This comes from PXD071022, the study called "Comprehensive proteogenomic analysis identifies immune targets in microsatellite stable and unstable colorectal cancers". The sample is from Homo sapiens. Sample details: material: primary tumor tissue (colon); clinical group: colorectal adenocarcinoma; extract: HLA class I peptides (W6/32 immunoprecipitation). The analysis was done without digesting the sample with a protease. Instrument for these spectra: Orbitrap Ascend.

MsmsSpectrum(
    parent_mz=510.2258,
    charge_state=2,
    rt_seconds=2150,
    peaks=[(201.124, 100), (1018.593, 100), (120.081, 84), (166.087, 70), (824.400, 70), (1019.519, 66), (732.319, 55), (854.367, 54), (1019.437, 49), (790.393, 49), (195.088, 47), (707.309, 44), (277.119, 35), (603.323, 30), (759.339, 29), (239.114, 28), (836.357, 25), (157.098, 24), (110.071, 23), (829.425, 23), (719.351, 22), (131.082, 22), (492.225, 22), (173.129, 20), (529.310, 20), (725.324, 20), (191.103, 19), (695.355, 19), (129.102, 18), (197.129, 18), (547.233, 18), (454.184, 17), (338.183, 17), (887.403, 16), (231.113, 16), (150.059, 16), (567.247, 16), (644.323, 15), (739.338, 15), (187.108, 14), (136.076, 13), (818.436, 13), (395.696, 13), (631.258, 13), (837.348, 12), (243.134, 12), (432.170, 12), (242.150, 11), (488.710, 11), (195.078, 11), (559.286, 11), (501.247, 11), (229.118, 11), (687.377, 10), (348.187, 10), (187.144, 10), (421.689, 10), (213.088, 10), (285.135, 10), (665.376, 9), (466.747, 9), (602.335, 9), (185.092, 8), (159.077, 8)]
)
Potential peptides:
1. THVNDGTEF (confidence 99%)
Chemical formula: C43H62N12O17 | Precursor error: +1.4 ppm | Share of listed intensity explained: 25% | Cleavages seen: 4 of 8 | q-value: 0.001 | Observed mass: 1018.437 Da | Stretches of unproven order: T1-H2, N4-T7
Interpreted peaks: 110.071 is immonium H, 120.081 is immonium F, 166.087 is y1, 239.114 is b2, 277.119 is y2-H2O, 338.183 is b3, 707.309 is b7-H2O, 725.324 is b7, 836.357 is b8-H2O, 854.367 is b8